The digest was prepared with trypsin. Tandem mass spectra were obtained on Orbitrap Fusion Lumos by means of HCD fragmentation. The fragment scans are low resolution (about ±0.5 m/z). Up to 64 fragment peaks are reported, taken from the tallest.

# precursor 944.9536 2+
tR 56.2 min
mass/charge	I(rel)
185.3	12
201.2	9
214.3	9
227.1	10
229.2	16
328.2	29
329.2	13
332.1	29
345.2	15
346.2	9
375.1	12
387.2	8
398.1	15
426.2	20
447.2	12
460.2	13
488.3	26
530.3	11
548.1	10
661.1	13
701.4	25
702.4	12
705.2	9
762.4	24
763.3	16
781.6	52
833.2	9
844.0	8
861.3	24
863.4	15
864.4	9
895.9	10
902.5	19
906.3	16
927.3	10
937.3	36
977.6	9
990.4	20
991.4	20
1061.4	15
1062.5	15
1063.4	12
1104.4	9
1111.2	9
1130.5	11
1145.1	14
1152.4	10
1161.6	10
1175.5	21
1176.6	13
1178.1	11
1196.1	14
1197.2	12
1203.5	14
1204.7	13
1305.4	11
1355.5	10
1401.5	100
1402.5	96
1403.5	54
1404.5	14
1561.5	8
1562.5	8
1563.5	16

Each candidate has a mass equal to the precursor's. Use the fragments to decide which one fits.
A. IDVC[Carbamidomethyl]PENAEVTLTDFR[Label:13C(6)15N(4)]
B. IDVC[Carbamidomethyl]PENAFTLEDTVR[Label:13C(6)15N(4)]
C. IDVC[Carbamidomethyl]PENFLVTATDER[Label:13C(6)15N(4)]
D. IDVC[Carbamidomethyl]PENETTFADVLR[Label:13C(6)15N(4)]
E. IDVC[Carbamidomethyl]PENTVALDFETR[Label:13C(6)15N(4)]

A: IDVC[Carbamidomethyl]PENAEVTLTDFR[Label:13C(6)15N(4)].

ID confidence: confident
Fragment ions: 1401.5 (y(12)); 1402.5 (y(12) iso1); 781.6 (y(13)++); 332.1 (y(2)); 328.2 (b(3)); 488.3 (b(4)); 701.4 (y(12)++); 861.3 (y(7)); 762.4 (y(6)); 1175.5 (y(10)); 990.4 (y(8)); 229.2 (b(2)); 1061.4 (y(9)); 1176.6 (y(10) iso1); 460.2 (a(4)); 661.1 (y(5)); 185.3 (y(1)); 447.2 (y(3)); 548.1 (y(4)); 201.2 (a(2)); 1562.5 (y(13) iso1); 1561.5 (y(13))